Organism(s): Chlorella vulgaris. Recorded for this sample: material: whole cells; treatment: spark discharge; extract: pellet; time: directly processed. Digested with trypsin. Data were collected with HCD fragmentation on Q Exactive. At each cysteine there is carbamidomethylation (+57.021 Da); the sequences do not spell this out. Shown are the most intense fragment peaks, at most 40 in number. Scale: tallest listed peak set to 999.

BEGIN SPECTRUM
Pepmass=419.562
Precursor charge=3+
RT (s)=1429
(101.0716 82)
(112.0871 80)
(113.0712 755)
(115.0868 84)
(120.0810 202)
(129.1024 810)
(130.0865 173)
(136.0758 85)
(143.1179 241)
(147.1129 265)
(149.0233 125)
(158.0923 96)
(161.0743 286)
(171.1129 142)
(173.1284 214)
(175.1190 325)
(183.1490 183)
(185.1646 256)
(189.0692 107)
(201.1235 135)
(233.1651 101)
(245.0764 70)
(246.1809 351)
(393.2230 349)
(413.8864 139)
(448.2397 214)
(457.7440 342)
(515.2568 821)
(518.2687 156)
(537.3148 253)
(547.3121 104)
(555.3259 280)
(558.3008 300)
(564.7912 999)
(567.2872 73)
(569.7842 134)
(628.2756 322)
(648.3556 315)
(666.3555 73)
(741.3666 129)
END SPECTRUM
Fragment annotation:
175.1190: y1
558.3008: y5
393.2230: y7²⁺
457.7440: y8²⁺
515.2568: y9²⁺
564.7912: y10²⁺
158.0923: y1-NH3
413.8864: p-NH3³⁺
112.0871: imm. R-NH3
Putative peptide: KVDEARPNATR
Chance of being right: 99%
Next best: none
Calculated mass: 1255.6633 Da | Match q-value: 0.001 | Species: Chlorella vulgaris | Cleavage: one end was not made by the enzyme | Order not shown by the fragments: A5-R6, P7-T10